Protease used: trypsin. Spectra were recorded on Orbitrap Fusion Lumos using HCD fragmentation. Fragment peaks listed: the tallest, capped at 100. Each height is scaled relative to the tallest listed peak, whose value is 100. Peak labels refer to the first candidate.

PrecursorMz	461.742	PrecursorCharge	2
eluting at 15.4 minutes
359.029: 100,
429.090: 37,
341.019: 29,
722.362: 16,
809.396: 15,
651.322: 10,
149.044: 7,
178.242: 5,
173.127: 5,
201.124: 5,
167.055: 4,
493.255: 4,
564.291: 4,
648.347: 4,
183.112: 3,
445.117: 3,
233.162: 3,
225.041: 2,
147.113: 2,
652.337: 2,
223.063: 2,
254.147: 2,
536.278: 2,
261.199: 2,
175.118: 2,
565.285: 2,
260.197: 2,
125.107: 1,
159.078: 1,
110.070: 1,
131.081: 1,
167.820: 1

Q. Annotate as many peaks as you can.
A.
y7: 722.36
y8: 809.40
y6: 651.32
a2: 173.13
b2: 201.12
y4: 493.26
y5: 564.29
b2-18: 183.11
b3-18: 254.15
y1: 175.12

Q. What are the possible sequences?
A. LSASANFGR (99%)

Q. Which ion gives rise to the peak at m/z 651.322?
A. Assignment for m/z 651.322: y6, i.e. the last 6 residues (SANFGR), charge 1+.

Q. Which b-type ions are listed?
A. b2.

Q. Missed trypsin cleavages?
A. No missed sites.